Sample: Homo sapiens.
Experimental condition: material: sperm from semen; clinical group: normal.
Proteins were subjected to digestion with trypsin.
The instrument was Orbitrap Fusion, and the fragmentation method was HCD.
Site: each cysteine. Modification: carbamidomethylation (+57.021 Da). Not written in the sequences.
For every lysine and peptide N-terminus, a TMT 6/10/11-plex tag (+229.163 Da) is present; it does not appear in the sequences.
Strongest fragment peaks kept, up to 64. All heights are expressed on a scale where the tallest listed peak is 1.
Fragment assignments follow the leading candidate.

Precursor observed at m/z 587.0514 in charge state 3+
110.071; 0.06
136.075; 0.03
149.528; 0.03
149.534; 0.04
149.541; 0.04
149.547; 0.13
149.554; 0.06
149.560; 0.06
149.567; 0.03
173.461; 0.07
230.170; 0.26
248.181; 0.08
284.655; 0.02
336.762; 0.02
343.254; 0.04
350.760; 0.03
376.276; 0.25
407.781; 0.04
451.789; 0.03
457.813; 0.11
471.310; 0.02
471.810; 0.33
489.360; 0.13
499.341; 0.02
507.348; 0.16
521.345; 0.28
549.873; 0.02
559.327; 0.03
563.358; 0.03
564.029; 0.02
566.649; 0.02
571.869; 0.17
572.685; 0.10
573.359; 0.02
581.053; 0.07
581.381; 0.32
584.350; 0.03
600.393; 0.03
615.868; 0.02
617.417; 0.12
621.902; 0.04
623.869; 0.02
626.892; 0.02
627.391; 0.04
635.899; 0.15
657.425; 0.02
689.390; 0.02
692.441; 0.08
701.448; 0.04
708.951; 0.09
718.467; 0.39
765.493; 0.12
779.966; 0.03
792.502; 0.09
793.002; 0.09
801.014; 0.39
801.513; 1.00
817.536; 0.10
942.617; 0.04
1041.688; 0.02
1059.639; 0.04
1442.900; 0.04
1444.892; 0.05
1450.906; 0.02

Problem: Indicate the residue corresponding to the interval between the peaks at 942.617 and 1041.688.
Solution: Subtraction gives 99.071, which matches the residue mass of valine (V) (99.068).

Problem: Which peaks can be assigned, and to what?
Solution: 376.276 y1, 489.360 y2, 617.417 y3, 718.467 y4, 817.536 y5, 1059.639 y7, 708.951 y8^2, 343.254 b1, 350.760 b2^2, 407.781 b3^2, 942.617 b4, 471.810 b4^2, 1041.688 b5, 521.345 b5^2, 571.869 b6^2, 635.899 b7^2, 692.441 b8^2, 600.393 y3-NH3, 563.358 b6-NH3^2, 626.892 b7-H2O^2, 627.391 b7-NH3^2, 581.053 precursor-H2O^3, 581.381 precursor-NH3^3, 230.170 whole tag

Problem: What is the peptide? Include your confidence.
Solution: LKNQVTQLK - 99%

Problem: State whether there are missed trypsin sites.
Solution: The number of missed sites is 1: after K2.

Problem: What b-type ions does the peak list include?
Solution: b1, b2, b3, b4, b5, b6, b7 and b8.

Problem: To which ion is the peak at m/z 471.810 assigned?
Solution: The ion observed at m/z 471.810 is b4^2. It represents the first 4 residues (LKNQ), charge 2+.